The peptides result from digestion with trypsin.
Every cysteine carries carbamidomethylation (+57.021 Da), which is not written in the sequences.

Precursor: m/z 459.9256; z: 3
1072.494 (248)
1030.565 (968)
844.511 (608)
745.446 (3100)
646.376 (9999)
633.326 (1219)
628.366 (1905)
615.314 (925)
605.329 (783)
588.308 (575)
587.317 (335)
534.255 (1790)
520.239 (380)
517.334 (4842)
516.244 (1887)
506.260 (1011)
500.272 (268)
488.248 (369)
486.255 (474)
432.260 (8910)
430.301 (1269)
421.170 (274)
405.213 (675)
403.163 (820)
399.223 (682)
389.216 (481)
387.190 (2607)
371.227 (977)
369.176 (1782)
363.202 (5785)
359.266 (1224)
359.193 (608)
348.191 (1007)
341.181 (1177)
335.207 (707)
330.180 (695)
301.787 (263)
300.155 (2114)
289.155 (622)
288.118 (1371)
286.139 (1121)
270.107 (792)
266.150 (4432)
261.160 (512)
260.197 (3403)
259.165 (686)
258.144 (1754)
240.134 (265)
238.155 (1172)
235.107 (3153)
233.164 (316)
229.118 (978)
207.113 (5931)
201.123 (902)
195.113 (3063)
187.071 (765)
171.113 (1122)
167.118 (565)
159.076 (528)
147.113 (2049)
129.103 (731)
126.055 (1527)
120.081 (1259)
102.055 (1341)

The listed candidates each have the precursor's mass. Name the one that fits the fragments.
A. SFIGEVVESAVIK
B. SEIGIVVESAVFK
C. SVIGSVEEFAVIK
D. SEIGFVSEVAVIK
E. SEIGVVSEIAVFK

A (SFIGEVVESAVIK). Count the b and y ions that match: 13 for A, 3 for B, 4 for C, 9 for D and 3 for E.

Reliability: 99%
What each peak is:
- 646.376: y6+
- 207.113: a2+
- 517.334: y5+
- 260.197: y2+
- 235.107: b2+
- 745.446: y7+
- 387.190: internal VESA
- 300.155: internal IGE
- 147.113: y1+
- 628.366: y6-H2O+
- 516.244: b5-H2O+
- 534.255: b5+
- 258.144: internal SAV
- 288.118: internal ESA
- 102.055: immonium E
- 430.301: y4+
- 120.081: immonium F
- 359.266: y3+
- 633.326: b6+
- 171.113: internal IG
- 286.139: internal GEV
- 506.260: a5+
- 348.191: b3+
- 229.118: internal EV
- 371.227: internal SAVI
- 615.314: b6-H2O+
- 201.123: internal EV-CO
- 270.107: internal ESA-H2O
- 605.329: a6+
- 187.071: internal GE
- 129.103: y1-H2O+
- 330.180: b3-H2O+
- 399.223: internal IGEV
- 405.213: b4+
- 844.511: y8+
- 159.076: internal SA
- 261.160: internal FI
- 233.164: internal FI-CO
- 240.134: internal SAV-H2O